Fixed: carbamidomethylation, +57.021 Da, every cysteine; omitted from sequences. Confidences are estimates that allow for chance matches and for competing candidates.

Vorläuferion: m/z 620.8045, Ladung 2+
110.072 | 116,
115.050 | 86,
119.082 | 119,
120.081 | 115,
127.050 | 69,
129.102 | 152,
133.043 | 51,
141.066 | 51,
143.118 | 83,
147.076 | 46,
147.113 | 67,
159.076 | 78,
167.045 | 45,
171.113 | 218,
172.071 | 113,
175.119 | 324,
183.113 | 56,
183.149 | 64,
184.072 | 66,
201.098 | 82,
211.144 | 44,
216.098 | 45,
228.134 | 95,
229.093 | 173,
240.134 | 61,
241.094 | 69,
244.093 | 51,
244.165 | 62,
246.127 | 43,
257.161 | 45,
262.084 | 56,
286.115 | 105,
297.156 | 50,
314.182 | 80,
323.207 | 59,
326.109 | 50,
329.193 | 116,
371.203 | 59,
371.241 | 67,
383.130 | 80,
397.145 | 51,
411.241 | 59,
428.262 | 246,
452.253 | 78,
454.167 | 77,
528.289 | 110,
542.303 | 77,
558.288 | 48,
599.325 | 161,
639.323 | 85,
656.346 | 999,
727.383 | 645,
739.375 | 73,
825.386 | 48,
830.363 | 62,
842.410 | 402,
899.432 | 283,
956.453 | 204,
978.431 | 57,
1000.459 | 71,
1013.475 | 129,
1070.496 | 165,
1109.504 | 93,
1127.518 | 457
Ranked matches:
1) IGGGGGN[Deamidated]AGGNGPVR (very high, 99%)
Calculated monoisotopic mass: 1239.5956 Da
Precursor error: -0.9 ppm
Backbone bonds with an ion: 13 of 14
Identified fragments: 656.346 [y7] | 727.383 [y8] | 1127.518 [y14] | 842.410 [y9] | 175.119 [y1] | 899.432 [y10] | 428.262 [y4] | 171.113 [b2] | 956.453 [y11] | 229.093 [int GGN] | 1070.496 [y13] | 599.325 [y6] | 1013.475 [y12] | 172.071 [int GN] | 286.115 [int GGNG] | 228.134 [b3] | 115.050 [int GG] | 639.323 [y7-NH3] | 143.118 [a2] | 542.303 [y5] | 371.241 [y3] | 244.093 [int GN[Deamidated]A] | 825.386 [y9-NH3] | 257.161 [y2-NH3]

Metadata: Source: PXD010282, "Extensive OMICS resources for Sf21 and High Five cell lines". The study's record names Spodoptera frugiperda and Trichoplusia ni. The sample: strain: Sf21; material: cells; extract: tryptic peptides, high pH reversed-phase prefractionated; method: MaxQuant Andromeda peak list, HCD FTMS. Protein cleavage by trypsin. Fragments with a clear isotope pattern were recalculated as singly charged ions.